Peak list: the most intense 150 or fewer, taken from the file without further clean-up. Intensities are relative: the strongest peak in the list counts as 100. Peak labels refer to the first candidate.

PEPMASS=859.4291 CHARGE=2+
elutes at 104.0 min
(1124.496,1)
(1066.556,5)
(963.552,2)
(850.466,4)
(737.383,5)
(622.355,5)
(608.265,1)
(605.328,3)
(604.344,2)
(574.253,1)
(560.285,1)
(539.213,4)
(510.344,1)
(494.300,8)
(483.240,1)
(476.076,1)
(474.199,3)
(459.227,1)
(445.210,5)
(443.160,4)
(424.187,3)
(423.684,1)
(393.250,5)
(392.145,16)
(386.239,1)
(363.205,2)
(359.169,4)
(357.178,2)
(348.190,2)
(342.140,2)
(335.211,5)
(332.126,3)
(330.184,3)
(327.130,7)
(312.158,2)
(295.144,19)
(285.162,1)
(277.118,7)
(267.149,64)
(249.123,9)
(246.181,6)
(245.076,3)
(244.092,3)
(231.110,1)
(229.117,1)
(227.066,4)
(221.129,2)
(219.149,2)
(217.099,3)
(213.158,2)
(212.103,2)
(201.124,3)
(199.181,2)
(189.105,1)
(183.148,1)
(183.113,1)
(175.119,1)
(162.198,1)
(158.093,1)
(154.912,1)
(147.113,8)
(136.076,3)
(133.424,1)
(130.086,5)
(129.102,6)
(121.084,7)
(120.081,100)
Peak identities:
imm(F) 120.081
a2 267.149
b2 295.144
int(FED) 392.145
int(TF) 249.123
y1 147.113
y4 494.300
imm(F)+i 121.084
int(FE) 277.118
y1-H2O 129.102
y2 246.181
y6 737.383
y3 393.250
y5 622.355
y1-NH3 130.086
y9 1066.556
int(DICL) 445.210
b4 539.213
int(ED-H2O) 227.066
y7 850.466
int(IC) 217.099
int(DI-CO) 201.124
int(ED) 245.076
int(DIC) 332.126
y5-NH3 605.328
int(DQ) 244.092
b3 424.187
int(ICL) 330.184
y8 963.552
int(LDQ) 357.178
y5-H2O 604.344
int(TFV) 348.190
int(TF-CO) 221.129
int(DI) 229.117
int(IC-CO) 189.105
int(TF-H2O) 231.110
Candidates:
- FFEDICLLDQTFVK (0.99)
Formula: C81H120N16O23S
Monoisotopic mass: 1716.8433 Da
Bond coverage: 12 of 13
From protein: Elongation factor Ts (tsf, A0A0B6AK42)
Residues: 234-247

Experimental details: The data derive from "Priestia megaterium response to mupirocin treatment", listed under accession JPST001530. The material is from Priestia megaterium NBRC 15308 = ATCC 14581. Experimental condition: strain: NBRC 15308 (ATCC 14581). Protein digestion was performed with trypsin. Acquisition instrument: Q Exactive.